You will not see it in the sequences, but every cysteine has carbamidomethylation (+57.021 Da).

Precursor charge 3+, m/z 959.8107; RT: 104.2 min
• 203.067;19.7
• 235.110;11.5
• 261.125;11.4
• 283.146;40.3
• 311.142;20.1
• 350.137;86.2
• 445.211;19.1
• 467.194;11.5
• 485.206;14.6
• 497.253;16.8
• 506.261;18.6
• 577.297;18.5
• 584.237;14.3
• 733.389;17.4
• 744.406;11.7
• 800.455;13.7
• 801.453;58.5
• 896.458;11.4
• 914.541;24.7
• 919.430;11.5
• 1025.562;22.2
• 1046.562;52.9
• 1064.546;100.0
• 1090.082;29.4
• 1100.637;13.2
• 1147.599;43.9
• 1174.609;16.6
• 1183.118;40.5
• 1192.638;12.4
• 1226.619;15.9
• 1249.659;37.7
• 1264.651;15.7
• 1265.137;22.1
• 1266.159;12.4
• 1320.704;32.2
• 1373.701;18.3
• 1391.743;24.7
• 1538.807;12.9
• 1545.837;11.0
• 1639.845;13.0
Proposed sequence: SDFYADSPLLETFAAGKPAYGVASTGNK
Confidence: very strong
PTMs: none | Precursor mass error: +8.1 ppm | Bonds covered: 17 of 27 | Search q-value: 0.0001 | Stretches of unproven order: S1-D2, P8-E11, P18-A19, G21-V22, S24-K28
Assignments: {"203.067": "b2", "235.110": "internal YA", "283.146": "internal FY-CO", "311.142": "internal FY", "350.137": "b3", "506.261": "y5", "577.297": "y6", "584.237": "b5", "733.389": "y8", "896.458": "y9", "1046.562": "y21++", "1064.546": "y11", "1090.082": "y22++", "1147.599": "y23++", "1183.118": "y24++", "1192.638": "y12", "1249.659": "y13", "1264.651": "y25++", "1320.704": "y14", "1391.743": "y15", "1538.807": "y16", "1639.845": "y17"}

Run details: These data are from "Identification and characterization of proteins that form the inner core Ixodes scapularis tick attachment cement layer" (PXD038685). Organisms in this study: Ixodes scapularis and Oryctolagus cuniculus. Cleaved with trypsin. These spectra were measured on Q Exactive HF.